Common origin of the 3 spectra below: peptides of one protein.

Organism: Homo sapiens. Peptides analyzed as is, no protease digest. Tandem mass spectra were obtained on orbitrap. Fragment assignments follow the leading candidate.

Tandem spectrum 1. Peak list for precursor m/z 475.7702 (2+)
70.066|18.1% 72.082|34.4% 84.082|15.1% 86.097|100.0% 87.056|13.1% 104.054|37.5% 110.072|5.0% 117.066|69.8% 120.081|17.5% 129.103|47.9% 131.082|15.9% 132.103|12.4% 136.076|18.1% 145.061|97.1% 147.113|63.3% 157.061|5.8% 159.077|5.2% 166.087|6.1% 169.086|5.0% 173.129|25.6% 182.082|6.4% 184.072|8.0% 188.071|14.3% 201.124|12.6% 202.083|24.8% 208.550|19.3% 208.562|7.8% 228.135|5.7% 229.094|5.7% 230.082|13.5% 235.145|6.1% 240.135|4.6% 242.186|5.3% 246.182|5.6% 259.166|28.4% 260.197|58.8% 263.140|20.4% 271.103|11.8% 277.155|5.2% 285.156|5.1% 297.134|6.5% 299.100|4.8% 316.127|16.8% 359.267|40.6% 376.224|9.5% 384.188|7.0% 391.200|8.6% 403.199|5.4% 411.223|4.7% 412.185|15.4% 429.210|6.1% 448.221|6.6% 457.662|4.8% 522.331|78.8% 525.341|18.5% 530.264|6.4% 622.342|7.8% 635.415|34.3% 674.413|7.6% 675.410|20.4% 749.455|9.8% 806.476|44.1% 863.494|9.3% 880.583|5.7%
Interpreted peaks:
  147.113 y1
  260.197 y2
  359.267 y3
  522.331 y4
  635.415 y5
  749.455 y6
  806.476 y7
  863.494 y8
  145.061 b2
  202.083 b3
  316.127 b4
  429.210 b5
  129.103 y1-H2O
  242.186 y2-H2O
  184.072 b3-H2O
  299.100 b4-NH3
  412.185 b5-NH3
  117.066 a2
  228.135 internal NI
  229.094 internal GGN
  235.145 internal YV-CO
  263.140 internal YV
  277.155 internal IY
  285.156 internal GNI
  376.224 internal IYV
  391.200 internal NIY
  448.221 internal GNIY
  72.082 Imm-V
  84.082 Imm-K-NH3
  86.097 Imm-L/I
  87.056 Imm-N
  136.076 Imm-Y
Proposed peptide: SGGNIYVLK
Conf.: firm

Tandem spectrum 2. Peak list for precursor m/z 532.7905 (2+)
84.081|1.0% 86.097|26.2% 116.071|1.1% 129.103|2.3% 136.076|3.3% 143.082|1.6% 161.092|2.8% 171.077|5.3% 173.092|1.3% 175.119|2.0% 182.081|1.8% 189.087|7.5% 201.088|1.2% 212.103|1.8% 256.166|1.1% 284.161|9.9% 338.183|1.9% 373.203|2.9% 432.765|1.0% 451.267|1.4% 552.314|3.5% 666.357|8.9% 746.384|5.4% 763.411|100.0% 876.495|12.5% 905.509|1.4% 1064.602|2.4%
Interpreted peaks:
  175.119 y1
  338.183 y2
  451.267 y3
  552.314 y4
  666.357 y5
  763.411 y6
  876.495 y7
  189.087 b2
  746.384 y6-NH3
  373.203 y6-H2O 2+
  171.077 b2-H2O
  284.161 b3-H2O
  161.092 a2
  212.103 internal PN
  86.097 Imm-L/I
  136.076 Imm-Y
Proposed peptide: STLPNTIYR
Conf.: firm

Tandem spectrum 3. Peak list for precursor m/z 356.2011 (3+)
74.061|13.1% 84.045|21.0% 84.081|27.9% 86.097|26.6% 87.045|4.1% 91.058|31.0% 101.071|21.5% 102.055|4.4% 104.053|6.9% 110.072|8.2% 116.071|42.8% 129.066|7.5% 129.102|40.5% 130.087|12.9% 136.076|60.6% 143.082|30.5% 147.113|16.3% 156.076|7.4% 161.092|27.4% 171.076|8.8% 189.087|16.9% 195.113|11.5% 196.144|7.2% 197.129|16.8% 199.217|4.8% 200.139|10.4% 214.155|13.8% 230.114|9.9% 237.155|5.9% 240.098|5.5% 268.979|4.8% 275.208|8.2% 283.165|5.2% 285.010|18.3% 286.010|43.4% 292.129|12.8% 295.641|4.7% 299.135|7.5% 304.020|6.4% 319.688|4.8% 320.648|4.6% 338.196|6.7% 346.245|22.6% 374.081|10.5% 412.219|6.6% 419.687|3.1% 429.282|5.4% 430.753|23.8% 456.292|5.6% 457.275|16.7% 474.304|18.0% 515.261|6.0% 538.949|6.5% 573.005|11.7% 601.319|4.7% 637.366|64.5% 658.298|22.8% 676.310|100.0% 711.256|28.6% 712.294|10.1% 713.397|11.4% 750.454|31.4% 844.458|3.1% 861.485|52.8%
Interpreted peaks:
  147.113 y1
  74.061 y1 2+
  275.208 y2
  346.245 y3
  474.304 y4
  637.366 y5
  750.454 y6
  189.087 b2
  129.102 y1-H2O
  130.087 y1-NH3
  456.292 y4-H2O
  457.275 y4-NH3
  861.485 y7-NH3
  171.076 b2-H2O
  299.135 b3-H2O
  412.219 b4-H2O
  161.092 a2
  84.045 Imm-Q-NH3
  84.081 Imm-K-NH3
  86.097 Imm-L/I
  101.071 Imm-Q
  136.076 Imm-Y
Proposed peptide: STQIYQAKK
Conf.: firm

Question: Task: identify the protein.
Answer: Proto-oncogene tyrosine-protein kinase ROS (ROS1, P08922).